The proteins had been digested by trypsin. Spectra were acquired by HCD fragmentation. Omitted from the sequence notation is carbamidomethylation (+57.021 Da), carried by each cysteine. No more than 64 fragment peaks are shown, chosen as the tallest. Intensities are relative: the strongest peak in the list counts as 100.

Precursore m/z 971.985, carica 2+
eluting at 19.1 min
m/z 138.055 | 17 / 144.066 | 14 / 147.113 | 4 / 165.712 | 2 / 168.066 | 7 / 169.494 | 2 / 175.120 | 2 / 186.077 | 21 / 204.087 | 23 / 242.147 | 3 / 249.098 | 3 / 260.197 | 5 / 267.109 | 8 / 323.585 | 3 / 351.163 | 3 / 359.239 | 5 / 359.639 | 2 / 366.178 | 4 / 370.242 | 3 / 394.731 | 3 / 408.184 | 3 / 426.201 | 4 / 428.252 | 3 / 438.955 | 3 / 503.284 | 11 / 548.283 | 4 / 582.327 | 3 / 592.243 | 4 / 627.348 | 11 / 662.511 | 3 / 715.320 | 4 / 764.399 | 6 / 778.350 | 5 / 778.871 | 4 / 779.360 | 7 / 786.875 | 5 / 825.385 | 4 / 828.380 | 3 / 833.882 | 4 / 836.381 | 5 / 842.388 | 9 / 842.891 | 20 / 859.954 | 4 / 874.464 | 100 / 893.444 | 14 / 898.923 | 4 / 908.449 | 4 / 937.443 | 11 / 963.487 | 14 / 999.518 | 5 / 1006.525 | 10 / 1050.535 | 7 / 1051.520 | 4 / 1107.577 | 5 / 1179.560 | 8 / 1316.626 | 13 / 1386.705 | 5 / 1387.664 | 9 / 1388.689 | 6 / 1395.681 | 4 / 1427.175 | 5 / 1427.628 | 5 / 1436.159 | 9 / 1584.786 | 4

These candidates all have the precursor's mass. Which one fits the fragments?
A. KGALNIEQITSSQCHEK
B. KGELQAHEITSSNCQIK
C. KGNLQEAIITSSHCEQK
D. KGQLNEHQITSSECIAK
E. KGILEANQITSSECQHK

B, sequence KGELQAHEITSSNCQIK.

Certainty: 99%
Peak assignments: y(1) = 147.11, y(2) = 260.20, y(4) = 548.28, y(7) = 836.38, y(8) = 937.44, y(9) = 1050.54, y(10) = 1179.56, y(11) = 1316.63, y(12) = 1387.66, b(4) = 428.25, b(6) = 627.35, b(7) = 764.40, b(8) = 893.44, b(9) = 1006.53, b(10) = 1107.58, b(13) = 1395.68, b(14)^2 = 778.35, b(15)^2 = 842.39, b(16)^2 = 898.92, y(3)-H2O = 370.24, b(15)-NH3^2 = 833.88, prec-NH3^2 = 963.49